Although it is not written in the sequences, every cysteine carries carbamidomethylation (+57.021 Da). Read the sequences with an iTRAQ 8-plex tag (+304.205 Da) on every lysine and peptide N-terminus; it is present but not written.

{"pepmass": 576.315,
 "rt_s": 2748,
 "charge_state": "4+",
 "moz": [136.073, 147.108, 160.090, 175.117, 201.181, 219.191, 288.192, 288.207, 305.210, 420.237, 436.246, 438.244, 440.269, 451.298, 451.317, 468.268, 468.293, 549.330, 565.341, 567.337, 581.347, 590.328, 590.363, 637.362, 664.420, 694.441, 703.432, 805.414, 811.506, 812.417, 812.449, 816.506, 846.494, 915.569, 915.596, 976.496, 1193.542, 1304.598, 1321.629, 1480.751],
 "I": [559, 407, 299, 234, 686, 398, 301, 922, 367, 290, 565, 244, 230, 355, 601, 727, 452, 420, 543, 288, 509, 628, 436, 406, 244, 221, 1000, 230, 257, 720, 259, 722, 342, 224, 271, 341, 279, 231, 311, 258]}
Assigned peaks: 136.07 [Y immonium], 175.12 [y1], 288.21 [y2], 305.21 [cleaved tag], 468.27 [b1], 694.44 [b3], 1480.75 [y13]
Matches:
* YILQGFFRPSETVGDLR: 90%
Chemical formula: C99[13C]7H164N27[15N]O29
Cleavages seen: 5 of 16
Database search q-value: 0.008
From protein: Tether containing UBX domain for GLUT4 (Aspscr1, Q8VBT9)

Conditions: The sample derives from Mus musculus. The protease here was trypsin. Run on TripleTOF 5600.